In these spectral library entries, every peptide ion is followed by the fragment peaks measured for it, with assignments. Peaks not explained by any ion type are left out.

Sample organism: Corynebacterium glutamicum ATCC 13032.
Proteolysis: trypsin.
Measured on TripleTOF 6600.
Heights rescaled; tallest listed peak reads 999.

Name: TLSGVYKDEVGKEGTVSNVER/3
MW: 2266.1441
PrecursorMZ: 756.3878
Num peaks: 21
136.076 121 immonium Y
175.118 97 y1
187.146 999 a2
215.140 241 b2
244.132 72 internal KD
344.145 48 internal DEV
403.231 121 y3
500.239 118 y4-17
517.280 142 y4
604.299 166 y5
703.373 145 y6
804.422 72 y7
861.448 652 y8
972.473 48 y9-18
990.486 408 y9
1101.551 48 y10-17
1118.570 212 y10
1175.606 345 y11
1274.672 97 y12
1403.725 151 y13
1518.744 97 y14
Conf.: almost certain, 99%

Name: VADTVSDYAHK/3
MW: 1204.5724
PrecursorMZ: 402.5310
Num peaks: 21
110.072 999 immonium H
129.104 295 y1-18
136.076 479 immonium Y
143.118 374 a2
147.114 100 y1
171.113 217 b2
266.162 392 y2-18
270.109 265 internal ADT-18
284.172 523 y2
286.138 78 b3
288.120 211 internal ADT
355.208 272 y3
366.129 189 internal SDY
369.183 58 b4-18
387.187 90 b4
437.167 66 internal SDYA
518.271 269 y4
633.299 140 y5
702.324 139 y6-18
720.328 700 y6
819.403 122 y7
Conf.: almost certain, 99%